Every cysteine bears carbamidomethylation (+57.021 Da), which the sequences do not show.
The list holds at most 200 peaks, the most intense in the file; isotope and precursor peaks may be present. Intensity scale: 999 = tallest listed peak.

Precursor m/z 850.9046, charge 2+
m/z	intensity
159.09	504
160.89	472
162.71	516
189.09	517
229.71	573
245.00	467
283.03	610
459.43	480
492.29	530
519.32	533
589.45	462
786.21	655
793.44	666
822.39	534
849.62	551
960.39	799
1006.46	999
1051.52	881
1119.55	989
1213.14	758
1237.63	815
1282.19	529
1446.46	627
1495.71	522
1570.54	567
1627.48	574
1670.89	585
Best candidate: STSGMSVEEVAMGFIR
Confidence: very likely
Close rivals: nothing close
Modifications: none; Chemical formula: C71H117N19O25S2; Explained intensity: 20%; Backbone bonds with an ion: 5 of 15; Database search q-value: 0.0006; Residues whose order the peaks leave open: S1-T2, S3-M5, S6-V7, V10-M12, G13-R16
Assignments: b2 at 189.09 | y4 at 492.29 | y7 at 793.44 | y9 at 1051.52 | y11 at 1237.63

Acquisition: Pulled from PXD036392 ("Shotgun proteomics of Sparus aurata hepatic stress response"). Sampled organism(s): Sparus aurata. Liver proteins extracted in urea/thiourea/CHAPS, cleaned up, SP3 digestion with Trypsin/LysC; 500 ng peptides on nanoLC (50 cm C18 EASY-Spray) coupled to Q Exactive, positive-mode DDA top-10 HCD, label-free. Proteolytic enzyme: trypsin. The spectra were recorded on Q Exactive.